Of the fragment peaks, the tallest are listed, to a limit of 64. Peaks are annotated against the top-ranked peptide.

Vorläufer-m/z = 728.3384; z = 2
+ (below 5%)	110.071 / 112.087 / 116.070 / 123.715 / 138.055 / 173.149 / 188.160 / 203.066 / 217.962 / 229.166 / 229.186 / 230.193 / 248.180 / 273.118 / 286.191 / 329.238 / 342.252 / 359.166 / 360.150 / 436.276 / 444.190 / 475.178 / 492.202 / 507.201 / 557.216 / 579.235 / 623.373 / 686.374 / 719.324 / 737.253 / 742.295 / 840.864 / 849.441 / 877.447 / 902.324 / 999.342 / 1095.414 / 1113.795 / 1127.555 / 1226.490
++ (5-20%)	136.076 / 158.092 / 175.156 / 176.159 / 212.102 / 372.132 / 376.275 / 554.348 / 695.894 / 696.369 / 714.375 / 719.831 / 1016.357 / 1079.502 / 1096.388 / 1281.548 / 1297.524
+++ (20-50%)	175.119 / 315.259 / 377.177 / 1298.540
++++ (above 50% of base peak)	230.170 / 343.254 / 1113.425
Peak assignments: {"y1 +R": 175.119, "y3 +SD": 377.177, "y4 +D": 492.202, "y5 +S": 579.235, "y6 +Y": 742.295, "y7 +C(cam)": 902.324, "y9 +PN": 1113.425, "y9(2+)": 557.216, "b1 +(tmt)-L": 343.254, "b3 +PN": 554.348, "b4 +C(cam)": 714.375, "b5 +Y": 877.447, "b7 +SD": 1079.502, "b9 +SD": 1281.548, "y1-NH3": 158.092, "y2-NH3": 273.118, "y3-H2O": 359.166, "y3-NH3": 360.150, "y4-NH3": 475.178, "y8-NH3": 999.342, "y9-H2O": 1095.414, "y9-NH3": 1096.388, "b4-H2O": 696.369, "a1": 315.259, "a5": 849.441, "prec-H2O(2+)": 719.324, "prec-NH3(2+)": 719.831, "internal-SD": 203.066, "internal-PN": 212.102, "internal-PNC(cam)": 372.132, "internal-PNC(cam)YSD": 737.253, "immonium R-NH3": 112.087, "immonium Y": 136.076, "intact tag": 230.170}
Sequence: (tmt)-LPNC(cam)YSDSDR [99%]
Modified residues: a TMT 6/10/11-plex tag on the N-terminus and carbamidomethylation on C4 | Calculated mass: 1454.6663 Da | Mass error: -2.8 ppm | Matched intensity: 80% | Bond coverage: 7 of 9 | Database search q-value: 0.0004

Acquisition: The sample was prepared from Gallus gallus. Bursa ground in liquid nitrogen, TCA/acetone precipitation, SDS lysis, trypsin digestion, TMT labelling and pooling, high-pH reversed-phase fractionation into 6 fractions; nanoLC (EASY-nLC 1000) Q Exactive Plus DDA. Sample details: strain: specific-pathogen-free chicken; material: bursa of Fabricius; fraction: 5. Enzymatic digestion was performed using trypsin. Peptides were fragmented with HCD and the spectra were recorded on Q Exactive Plus.